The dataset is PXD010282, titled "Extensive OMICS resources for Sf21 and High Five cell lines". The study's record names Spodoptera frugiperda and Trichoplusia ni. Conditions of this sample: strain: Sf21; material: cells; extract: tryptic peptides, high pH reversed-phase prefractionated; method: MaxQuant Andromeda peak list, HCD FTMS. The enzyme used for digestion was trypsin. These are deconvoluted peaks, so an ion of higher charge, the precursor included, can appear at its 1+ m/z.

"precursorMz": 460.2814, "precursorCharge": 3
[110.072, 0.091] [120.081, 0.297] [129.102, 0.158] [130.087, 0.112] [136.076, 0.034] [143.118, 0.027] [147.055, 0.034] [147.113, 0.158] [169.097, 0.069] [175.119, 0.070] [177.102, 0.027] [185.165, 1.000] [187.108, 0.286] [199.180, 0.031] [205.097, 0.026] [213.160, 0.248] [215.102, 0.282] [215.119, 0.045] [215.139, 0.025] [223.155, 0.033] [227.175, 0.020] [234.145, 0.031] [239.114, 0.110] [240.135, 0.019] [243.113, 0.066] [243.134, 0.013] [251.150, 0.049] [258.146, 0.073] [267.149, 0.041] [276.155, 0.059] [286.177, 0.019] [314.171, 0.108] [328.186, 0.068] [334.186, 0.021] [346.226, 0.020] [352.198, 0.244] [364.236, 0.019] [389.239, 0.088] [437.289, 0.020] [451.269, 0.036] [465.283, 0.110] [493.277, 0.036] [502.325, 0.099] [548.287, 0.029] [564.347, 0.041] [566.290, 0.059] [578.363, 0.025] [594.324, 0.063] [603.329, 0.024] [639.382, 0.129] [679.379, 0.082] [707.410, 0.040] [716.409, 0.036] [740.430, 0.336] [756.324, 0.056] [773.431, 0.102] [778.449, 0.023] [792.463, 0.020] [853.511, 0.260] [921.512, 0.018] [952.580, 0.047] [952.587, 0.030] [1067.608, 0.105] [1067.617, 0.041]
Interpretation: VIVDVITHILEK
Certainty: 0.99
Monoisotopic mass: 1377.8232 Da | Bonds covered: 10 of 11 | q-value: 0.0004 | Precursor neutral mass: 1377.822 Da | Order not fixed by the main ion series: V1-I2
Labelled peaks:
ion	m/z
a2	185.165
y6	740.430
int. VD-CO	187.108
int. VD	215.102
y7	853.511
b2	213.160
int. ITH	352.198
y1	147.113
y1-H2O	129.102
y5	639.382
y1-NH3	130.087
int. TH	239.114
int. ITHI	465.283
int. VDV	314.171
y9	1067.608
y4	502.325
immonium H	110.072
y3	389.239
y2-H2O	258.146
int. IVD	328.186
y2	276.155
int. HI	251.150
y8	952.580
int. HILE	493.277
int. VITH	451.269
int. HI-CO	223.155
int. IL-CO	199.180
int. IT	215.139
int. ITH-H2O	334.186
int. IL	227.175
int. HIL	364.236
int. LE	243.134